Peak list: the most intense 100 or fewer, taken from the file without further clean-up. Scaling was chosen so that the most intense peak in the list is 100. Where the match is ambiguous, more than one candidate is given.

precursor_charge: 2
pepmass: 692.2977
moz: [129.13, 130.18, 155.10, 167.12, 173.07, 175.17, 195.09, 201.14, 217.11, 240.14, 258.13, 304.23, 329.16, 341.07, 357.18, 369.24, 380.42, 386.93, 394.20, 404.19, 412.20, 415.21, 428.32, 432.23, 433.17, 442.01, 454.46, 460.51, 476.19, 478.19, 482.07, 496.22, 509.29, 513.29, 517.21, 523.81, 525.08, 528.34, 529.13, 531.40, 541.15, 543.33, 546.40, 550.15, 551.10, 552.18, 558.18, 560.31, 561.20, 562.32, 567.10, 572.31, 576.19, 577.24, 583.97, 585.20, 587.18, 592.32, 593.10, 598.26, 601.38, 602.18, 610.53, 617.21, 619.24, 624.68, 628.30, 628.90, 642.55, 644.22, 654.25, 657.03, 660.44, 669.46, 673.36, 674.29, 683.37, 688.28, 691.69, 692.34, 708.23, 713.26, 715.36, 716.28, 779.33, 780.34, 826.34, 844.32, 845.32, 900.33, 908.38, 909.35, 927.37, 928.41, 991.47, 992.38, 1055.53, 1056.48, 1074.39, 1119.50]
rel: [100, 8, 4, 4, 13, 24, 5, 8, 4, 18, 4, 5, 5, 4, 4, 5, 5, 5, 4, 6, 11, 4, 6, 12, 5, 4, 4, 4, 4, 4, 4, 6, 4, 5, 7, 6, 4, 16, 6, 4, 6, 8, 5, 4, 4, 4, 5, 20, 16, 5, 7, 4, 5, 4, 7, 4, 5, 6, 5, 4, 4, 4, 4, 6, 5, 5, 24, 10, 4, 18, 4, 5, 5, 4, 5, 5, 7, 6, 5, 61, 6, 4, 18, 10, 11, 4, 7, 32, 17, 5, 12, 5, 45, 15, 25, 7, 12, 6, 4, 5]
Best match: AEKM[Oxidation]EAM[Oxidation]EQER
Chance of being right: 0.99
Theoretical neutral mass: 1382.5806 Da; Mass error: +0.2 ppm; Cleavages seen: 9 of 10; Organism: Mus musculus; Precursor neutral mass: 1382.581 Da
Annotated peaks:
173.07,a2
175.17,y1
201.14,b2
304.23,y2
329.16,b3
412.20,b7 2+
415.21,y3-NH3
432.23,y3
476.19,b4
528.34,y8 2+
587.18,b5-H2O
708.23,y5
779.33,y6
780.34,y6 isotope
908.38,y7
909.35,y7 isotope
1055.53,y8
1056.48,y8 isotope

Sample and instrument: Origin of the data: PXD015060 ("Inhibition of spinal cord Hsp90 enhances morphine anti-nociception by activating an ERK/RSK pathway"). Sample species: Mus musculus. Sample details: material: spinal cord lysate; extract: SDS-PAGE gel slice, in-gel trypsin digest. Analysis was carried out on Orbitrap Fusion Lumos. Fragment tolerance: 0.5 m/z.